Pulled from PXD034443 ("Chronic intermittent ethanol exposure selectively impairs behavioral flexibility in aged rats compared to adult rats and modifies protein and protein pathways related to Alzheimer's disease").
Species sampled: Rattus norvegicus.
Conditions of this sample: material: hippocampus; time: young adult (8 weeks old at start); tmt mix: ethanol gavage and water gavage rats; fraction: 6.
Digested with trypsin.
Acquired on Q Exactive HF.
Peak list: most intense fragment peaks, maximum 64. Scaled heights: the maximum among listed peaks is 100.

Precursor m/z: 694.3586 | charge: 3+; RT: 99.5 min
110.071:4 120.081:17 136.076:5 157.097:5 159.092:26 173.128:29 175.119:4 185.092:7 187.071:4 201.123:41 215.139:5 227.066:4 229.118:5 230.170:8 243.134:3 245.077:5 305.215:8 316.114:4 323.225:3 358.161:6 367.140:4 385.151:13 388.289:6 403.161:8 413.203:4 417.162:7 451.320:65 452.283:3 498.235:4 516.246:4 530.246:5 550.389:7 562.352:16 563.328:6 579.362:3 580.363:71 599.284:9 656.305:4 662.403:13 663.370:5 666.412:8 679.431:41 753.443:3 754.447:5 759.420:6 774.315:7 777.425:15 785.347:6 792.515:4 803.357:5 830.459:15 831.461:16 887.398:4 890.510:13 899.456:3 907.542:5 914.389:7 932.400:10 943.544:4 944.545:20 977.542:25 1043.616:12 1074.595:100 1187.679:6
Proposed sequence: ESWLTGEEIEDIVEK(+304.21) [very high, 99%]
PTMs: a TMTpro tag on K15 | Formula: C86[13C]7H146N18[15N]2O33 | Calculated mass: 2080.0537 Da | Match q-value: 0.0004 | Taxon: Rattus norvegicus | Measured neutral mass: 2080.054 Da
Identified fragments: 159.092 [imm W], 187.071 [int. GE], 201.123 [int. DI-CO], 215.139 [int. LT], 227.066 [int. ED-H2O], 229.118 [int. DI], 243.134 [int. EI], 245.077 [int. ED], 305.215 [tag ion], 316.114 [int. GEE], 358.161 [int. IED], 385.151 [b3-H2O+], 403.161 [b3+], 417.162 [int. TGEE], 451.320 [y1+], 498.235 [b4-H2O+], 516.246 [b4+], 562.352 [y2-H2O+], 580.363 [y2+], 599.284 [b5-H2O+], 656.305 [b6-H2O+], 662.403 [y3-NH3+], 679.431 [y3+], 785.347 [b7-H2O+], 792.515 [y4+], 803.357 [b7+], 890.510 [y5-NH3+], 907.542 [y5+], 914.389 [b8-H2O+], 932.400 [b8+]